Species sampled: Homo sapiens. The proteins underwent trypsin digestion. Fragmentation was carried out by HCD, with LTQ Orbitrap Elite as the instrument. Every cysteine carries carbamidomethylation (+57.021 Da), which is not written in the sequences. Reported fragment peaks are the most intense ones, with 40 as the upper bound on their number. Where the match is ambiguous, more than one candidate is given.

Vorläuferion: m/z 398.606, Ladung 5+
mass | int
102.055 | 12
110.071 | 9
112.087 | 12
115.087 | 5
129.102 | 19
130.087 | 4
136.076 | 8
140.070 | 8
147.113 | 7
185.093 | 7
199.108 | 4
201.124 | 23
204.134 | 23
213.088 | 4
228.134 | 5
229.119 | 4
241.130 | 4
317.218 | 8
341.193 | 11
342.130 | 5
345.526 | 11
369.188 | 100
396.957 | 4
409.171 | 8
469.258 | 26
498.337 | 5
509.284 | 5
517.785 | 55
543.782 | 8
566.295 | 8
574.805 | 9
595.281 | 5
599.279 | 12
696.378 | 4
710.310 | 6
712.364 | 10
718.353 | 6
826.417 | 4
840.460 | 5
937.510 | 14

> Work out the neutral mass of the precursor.
1987.994 Da, calculated as (m/z − 1.00728) × 5.

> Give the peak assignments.
y1+ (147.113); y2+ (204.134); y3+ (317.218); y6+ (712.364); y7+ (840.460); y8+ (937.510); y8++ (469.258); y9++ (517.785); y9+++ (345.526); y10++ (574.805); y1-H2O+ (129.102); y1-NH3+ (130.087); y5-NH3+ (566.295); b2-H2O+ (213.088); b3-H2O+ (369.188); b5-H2O+ (595.281); b6-H2O+ (710.310); a1+ (102.055); internal DL-CO (201.124); internal LN (228.134); internal DL (229.119); internal PED (342.130); internal PPKEEH (718.353); Imm-H (110.071); Imm-R-NH3 (112.087)

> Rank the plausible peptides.
ETRPEDLNPPKEEHIGK
Reliability: 99%

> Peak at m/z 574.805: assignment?
Ion y10++ is the peak at m/z 574.805: the last 10 residues (NPPKEEHIGK), charge 2+.

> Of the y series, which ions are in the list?
y1, y2, y3, y6, y7, y8, y9 and y10.

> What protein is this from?
SH3 and PX domain-containing protein 2B (SH3PXD2B, A1X283), residues 123 to 139.